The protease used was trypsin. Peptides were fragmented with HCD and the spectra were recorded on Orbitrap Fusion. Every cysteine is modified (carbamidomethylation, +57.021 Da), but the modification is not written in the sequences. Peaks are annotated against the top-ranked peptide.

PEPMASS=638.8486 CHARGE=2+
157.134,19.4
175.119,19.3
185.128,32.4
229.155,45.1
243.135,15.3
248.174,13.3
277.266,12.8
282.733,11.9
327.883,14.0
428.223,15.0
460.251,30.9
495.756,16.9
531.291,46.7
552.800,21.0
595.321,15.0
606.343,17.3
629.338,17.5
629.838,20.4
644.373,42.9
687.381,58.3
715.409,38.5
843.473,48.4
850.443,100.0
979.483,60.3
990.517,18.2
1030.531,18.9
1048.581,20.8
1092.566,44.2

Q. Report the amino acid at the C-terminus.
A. The residue is arginine (R).

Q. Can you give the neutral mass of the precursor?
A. Computed: 1275.683 Da. Method: (m/z − 1.00728) × 2.

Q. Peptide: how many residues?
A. A total of 11 residues.

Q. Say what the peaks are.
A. [(157.134, "a(2)"), (175.119, "y(1)"), (185.128, "b(2)"), (243.135, "LE internal"), (531.291, "y(4)"), (629.338, "b(6)-H2O"), (629.838, "precursor-H2O^2+"), (687.381, "y(6)"), (850.443, "y(7)"), (979.483, "y(8)"), (1092.566, "y(9)")]

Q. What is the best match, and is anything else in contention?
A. ALLEYGVNELR
Chance of being right: 0.99
Looks chimeric with: ATLM(ox)QALAGIDR/2 at m/z 638.34, with y(4) 460.251, y(6) 644.373, y(7) 715.409, y(8) 843.473